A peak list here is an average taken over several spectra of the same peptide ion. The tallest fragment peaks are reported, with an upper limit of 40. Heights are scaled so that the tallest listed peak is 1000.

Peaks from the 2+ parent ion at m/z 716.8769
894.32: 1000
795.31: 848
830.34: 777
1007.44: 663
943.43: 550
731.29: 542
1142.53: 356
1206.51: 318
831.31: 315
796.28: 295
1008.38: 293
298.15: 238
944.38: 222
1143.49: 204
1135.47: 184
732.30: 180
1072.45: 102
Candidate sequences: {"LLAQLVETEM[+15.9949]NR": "90%"}
Modifications: oxidation on M10
Explained intensity: 54%
Backbone bonds with an ion: 5 of 11
Residues whose order the peaks leave open: E7-R12
What each peak is: 795.31 = y6 | 894.32 = y7 | 1007.44 = y8 | 1135.47 = y9 | 1206.51 = y10 | 298.15 = b3 | 796.28 = y6 M+1 | 1008.38 = y8 M+1

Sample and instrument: The sample was obtained from Zea mays. Note that fragmentation was by HCD. Fragment masses are of low resolution, good to about 0.5 m/z.